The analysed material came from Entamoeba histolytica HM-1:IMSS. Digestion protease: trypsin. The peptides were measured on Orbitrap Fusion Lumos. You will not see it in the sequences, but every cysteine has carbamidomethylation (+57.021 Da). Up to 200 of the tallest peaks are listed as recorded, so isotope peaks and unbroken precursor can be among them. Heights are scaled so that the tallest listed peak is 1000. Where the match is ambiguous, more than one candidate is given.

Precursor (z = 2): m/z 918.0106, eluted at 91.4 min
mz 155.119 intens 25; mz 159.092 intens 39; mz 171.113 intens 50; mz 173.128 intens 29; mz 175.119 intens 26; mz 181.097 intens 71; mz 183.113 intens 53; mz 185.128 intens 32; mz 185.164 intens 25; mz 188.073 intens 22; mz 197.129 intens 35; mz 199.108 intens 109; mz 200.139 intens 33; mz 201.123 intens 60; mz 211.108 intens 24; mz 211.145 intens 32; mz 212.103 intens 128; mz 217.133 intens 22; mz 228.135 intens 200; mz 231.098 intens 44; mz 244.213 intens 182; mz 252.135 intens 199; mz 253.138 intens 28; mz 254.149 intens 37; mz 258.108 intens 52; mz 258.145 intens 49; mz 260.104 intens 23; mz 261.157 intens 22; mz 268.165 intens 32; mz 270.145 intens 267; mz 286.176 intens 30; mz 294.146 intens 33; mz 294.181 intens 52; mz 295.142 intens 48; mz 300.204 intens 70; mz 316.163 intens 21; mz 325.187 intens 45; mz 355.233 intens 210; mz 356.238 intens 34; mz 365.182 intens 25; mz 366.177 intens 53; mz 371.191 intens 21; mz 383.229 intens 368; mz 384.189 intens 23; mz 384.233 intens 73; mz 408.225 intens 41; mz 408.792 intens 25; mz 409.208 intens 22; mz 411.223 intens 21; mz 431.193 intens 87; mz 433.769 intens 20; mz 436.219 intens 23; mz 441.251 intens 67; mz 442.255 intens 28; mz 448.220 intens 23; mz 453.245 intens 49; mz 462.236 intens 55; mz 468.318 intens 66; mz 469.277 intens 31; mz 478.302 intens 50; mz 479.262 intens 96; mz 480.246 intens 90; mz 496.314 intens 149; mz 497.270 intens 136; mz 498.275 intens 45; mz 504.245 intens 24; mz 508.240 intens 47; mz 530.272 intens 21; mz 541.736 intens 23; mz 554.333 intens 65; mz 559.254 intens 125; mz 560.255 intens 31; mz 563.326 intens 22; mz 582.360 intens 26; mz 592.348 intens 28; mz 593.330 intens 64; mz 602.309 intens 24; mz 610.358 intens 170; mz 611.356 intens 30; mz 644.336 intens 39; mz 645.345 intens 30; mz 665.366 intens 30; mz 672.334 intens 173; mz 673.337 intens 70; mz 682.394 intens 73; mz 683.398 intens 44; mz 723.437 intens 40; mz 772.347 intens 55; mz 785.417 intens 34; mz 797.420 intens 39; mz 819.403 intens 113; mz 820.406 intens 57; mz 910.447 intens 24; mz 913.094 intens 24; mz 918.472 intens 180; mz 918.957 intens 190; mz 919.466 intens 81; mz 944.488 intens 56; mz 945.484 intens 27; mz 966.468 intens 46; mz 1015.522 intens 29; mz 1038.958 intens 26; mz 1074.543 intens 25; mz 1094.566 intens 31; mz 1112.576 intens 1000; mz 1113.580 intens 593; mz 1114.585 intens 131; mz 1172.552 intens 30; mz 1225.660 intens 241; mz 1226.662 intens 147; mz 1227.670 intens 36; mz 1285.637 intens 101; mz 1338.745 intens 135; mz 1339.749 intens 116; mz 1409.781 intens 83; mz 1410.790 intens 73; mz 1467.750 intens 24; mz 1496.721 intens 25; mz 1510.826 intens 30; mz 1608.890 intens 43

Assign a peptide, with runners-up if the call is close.
INPTAIIPAFDQIFFK
Confidence in the match: 0.99

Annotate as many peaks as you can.
171.113 is internal PT-CO, 181.097 is internal PT-H2O, 185.128 is internal AI, 199.108 is internal PT, 200.139 is a2, 211.108 is b2-NH3, 211.145 is internal IP, 212.103 is internal NP, 228.135 is b2, 252.135 is internal PTA-H2O, 253.138 is internal PTA-H2O isotope, 268.165 is internal TAI-H2O, 270.145 is internal PTA, 286.176 is internal TAI, 294.181 is y2, 295.142 is internal FF, 316.163 is internal PAF, 325.187 is b3, 383.229 is internal PTAI, 384.189 is internal NPTA, 384.233 is internal PTAI isotope, 408.225 is b4-H2O, 409.208 is b4-NH3, 431.193 is internal PAFD, 441.251 is y3, 442.255 is y3 isotope, 469.277 is a5, 479.262 is b5-H2O, 480.246 is b5-NH3, 496.314 is internal PTAII, 497.270 is b5, 498.275 is b5 isotope, 504.245 is internal FDQI, 554.333 is y4, 559.254 is internal PAFDQ, 560.255 is internal PAFDQ isotope, 582.360 is a6, 592.348 is b6-H2O, 593.330 is b6-NH3, 610.358 is b6, 611.356 is b6 isotope, 665.366 is y5-NH3, 672.334 is internal PAFDQI, 673.337 is internal PAFDQI isotope, 682.394 is y5, 683.398 is y5 isotope, 723.437 is b7, 797.420 is y6, 944.488 is y7, 945.484 is y7 isotope, 1015.522 is y8, 1094.566 is y9-H2O, 1112.576 is y9, 1113.580 is y9 isotope, 1114.585 is y9 2nd isotope, 1225.660 is y10, 1226.662 is y10 isotope, 1227.670 is y10 2nd isotope, 1338.745 is y11, 1339.749 is y11 isotope, 1409.781 is y12, 1410.790 is y12 isotope, 1510.826 is y13

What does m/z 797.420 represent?
At m/z 797.420: y6, corresponding to the last 6 residues (DQIFFK), charge 1+.

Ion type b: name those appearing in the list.
b2, b3, b5, b6 and b7.

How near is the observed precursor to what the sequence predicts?
Calculation gives m/z 918.0087, hence an error of +2.0 ppm.

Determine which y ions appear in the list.
y2, y3, y4, y5, y6, y7, y8, y9, y10, y11, y12 and y13.